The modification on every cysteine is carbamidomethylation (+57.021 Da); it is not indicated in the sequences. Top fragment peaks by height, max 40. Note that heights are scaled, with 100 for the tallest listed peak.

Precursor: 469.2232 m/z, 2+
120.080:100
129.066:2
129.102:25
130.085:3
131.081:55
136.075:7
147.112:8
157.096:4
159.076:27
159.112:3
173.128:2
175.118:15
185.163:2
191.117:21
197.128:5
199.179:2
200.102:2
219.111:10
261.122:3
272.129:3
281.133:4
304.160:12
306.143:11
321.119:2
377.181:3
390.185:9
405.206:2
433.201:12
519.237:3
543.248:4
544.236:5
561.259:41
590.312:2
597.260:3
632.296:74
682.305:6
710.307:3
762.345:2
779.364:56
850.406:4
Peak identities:
120.080: immonium F
131.081: a2
159.076: b2
175.118: y1
191.117: int(AF-CO)
200.102: int(AQ)
219.111: int(AF)
272.129: y4-H2O(2+)
281.133: y4(2+)
304.160: y2
306.143: b3
377.181: b4
390.185: y6(2+)
433.201: y3
543.248: y4-H2O
544.236: y4-NH3
561.259: y4
632.296: y5
762.345: y6-NH3
779.364: y6
850.406: y7
Top hit: SAFAQEER, confident
Modifications: none
Chemical formula: C39H60N12O15
Matched intensity: 84%
Cleavages seen: 7 of 7
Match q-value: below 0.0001
From protein: Spectrin beta chain (unc-70, E0AHA7)
Protein positions: 2124-2131
Taxon: Caenorhabditis elegans
Observed mass: 936.432 Da
Stretches of unproven order: none

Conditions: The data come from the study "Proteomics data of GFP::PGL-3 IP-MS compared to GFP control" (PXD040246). Species sampled: Caenorhabditis elegans. Conditions of this sample: material: embryos; treatment: heat stress (26 °C); extract: GFP-Trap immunoprecipitation. Digestion of the proteins employed trypsin. How were the spectra acquired? On Orbitrap Exploris 480, using HCD.